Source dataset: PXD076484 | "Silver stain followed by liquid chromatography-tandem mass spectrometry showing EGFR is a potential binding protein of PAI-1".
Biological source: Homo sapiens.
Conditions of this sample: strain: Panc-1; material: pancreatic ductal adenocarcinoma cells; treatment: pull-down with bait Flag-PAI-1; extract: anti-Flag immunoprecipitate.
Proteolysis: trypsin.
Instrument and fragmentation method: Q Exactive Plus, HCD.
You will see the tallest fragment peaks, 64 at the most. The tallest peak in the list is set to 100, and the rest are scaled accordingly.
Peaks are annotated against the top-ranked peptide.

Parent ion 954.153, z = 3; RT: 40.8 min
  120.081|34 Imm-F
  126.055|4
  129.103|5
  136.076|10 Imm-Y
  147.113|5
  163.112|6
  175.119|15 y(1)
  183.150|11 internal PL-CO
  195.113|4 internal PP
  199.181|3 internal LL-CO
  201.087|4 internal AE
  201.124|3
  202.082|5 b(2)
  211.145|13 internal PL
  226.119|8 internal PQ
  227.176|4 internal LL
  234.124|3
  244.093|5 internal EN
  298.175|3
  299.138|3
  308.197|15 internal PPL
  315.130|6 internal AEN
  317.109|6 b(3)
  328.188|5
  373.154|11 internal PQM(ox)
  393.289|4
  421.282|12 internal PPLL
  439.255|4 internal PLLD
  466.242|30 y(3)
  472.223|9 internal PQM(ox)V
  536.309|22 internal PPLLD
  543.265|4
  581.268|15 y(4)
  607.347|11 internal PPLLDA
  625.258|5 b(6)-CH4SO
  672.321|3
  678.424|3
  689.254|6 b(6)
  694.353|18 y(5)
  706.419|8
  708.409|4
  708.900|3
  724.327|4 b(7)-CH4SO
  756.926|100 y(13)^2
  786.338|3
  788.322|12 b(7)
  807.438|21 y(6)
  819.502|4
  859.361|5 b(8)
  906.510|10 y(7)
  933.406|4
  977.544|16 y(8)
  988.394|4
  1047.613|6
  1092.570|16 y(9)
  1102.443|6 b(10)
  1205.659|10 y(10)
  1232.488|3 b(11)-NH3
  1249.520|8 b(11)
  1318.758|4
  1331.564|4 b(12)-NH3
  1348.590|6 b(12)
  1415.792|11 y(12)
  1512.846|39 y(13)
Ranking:
1. SNDPQM(ox)VAENFVPPLLDAVLIDYQR	fairly high
Share of listed intensity explained: 86%; Bonds covered: 18 of 24; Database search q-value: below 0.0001; From protein: Exportin-1 (XPO1, O14980); Protein positions: 766-790; Neutral mass: 2859.437 Da; Residues the ladder does not order: S1-N2, P4-M6, E9-N10, P14-L15, Y23-Q24